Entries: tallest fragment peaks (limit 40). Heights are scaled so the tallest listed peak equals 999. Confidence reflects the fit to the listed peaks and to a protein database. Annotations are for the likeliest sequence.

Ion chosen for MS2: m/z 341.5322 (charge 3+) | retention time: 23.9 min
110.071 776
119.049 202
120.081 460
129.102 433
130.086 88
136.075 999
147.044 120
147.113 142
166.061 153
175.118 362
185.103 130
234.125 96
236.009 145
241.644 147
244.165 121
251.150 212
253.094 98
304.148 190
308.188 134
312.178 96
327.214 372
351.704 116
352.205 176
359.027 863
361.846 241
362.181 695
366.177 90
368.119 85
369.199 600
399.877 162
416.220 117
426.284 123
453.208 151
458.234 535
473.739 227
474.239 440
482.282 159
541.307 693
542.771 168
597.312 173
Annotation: 110.071 imm(H), 120.081 b2-NH3^2+, 175.118 y1, 185.103 y3^2+, 241.644 y4^2+, 312.178 y2, 327.214 b3, 369.199 y3, 416.220 b8-NH3^2+, 426.284 b4, 482.282 y4, 541.307 b5, 597.312 y5
Candidates, best first:
1) RVAVDLGHR: 0.99
Formula: C43H75N17O12
Theoretical neutral mass: 1021.5781 Da
Intensity explained: 37%
Cleavages seen: 6 of 8
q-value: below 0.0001
Order not shown by the fragments: R1-A3

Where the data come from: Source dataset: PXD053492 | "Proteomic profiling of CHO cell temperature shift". The sample was sourced from Cricetulus griseus. Conditions of this sample: strain: CHO-K1 (monoclonal antibody producing); material: cells; medium: SFM-II; treatment: temperature shift to 31 °C. Protease: trypsin. MS instrument: Orbitrap Eclipse | fragmentation: HCD.